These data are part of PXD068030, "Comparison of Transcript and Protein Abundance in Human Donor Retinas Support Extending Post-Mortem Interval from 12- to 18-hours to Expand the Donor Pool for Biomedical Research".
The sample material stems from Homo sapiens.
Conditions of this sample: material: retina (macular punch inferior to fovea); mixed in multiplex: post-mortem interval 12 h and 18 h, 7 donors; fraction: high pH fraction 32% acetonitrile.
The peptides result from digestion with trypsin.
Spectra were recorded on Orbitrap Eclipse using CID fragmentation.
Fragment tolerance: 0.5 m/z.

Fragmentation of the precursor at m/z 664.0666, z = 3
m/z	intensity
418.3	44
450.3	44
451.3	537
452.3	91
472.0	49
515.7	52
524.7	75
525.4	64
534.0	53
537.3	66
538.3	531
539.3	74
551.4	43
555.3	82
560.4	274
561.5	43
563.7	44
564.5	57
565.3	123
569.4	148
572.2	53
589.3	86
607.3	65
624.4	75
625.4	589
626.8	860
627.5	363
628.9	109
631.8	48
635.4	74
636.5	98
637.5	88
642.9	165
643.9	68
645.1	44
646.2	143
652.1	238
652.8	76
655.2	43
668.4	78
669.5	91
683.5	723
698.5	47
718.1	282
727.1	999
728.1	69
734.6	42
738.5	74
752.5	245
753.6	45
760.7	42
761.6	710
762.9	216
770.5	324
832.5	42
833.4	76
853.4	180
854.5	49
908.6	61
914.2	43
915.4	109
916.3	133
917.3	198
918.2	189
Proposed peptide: [TMTpro]-HLLPVTTADLSSK[TMTpro] (confident)
Chemical formula: C77[13C]14H154N18[15N]4O26
Monoisotopic mass: 1989.1756 Da
Share of listed intensity explained: 58%
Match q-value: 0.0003
Precursor neutral mass: 1989.178 Da
Residues whose order the peaks leave open: H1-L2, P4-A8
Interpreted peaks: 451.3 y1, 452.3 y1 iso1, 538.3 y2, 539.3 y2 iso1, 555.3 b2, 560.4 b8-H2O^2, 569.4 b8^2, 625.4 y3, 626.8 b9^2, 668.4 b3, 683.5 b10^2, 727.1 b11^2, 738.5 y4, 761.6 b12-H2O^2, 770.5 b12^2, 853.4 y5, 854.5 y5 iso1